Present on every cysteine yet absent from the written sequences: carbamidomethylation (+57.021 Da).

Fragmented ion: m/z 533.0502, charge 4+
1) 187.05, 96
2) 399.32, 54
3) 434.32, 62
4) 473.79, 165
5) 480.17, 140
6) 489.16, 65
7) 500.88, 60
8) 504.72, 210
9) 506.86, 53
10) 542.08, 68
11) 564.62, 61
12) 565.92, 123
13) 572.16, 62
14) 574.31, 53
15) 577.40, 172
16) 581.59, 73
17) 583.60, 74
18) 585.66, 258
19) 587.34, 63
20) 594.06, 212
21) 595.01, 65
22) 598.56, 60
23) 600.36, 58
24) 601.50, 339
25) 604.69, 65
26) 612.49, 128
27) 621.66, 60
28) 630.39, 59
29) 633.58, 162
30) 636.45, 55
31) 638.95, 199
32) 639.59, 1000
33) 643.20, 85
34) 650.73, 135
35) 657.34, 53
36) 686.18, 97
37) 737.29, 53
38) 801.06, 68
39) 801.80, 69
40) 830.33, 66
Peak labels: y5 657.34 | y9(2+) 594.06 | y10(2+) 650.73 | y11(2+) 686.18 | y14(3+) 577.40 | b8 830.33 | y3-NH3 399.32 | a2 187.05
Candidate sequences:
1) DVDAKETALQLCKQLKLR [99%]
PTMs: only the fixed ones
Theoretical neutral mass: 2128.1674 Da
Error: +2.0 ppm
Share of listed intensity explained: 18%
Protein's organism: Schizosaccharomyces pombe
Order not shown by the fragments: D1-A4, K5-T7, Q10-K13, Q14-R18

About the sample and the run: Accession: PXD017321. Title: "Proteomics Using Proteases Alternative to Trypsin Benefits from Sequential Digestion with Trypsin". The sample was sourced from Schizosaccharomyces pombe OY26. The sample: strain: oy26; material: whole cell lysate; extract: in-gel digest with AspN. For digestion, Asp-N was used. The fragmentation method was CID, and the measurements were made on LTQ Orbitrap Elite. Fragment m/z values are accurate only to about 0.5.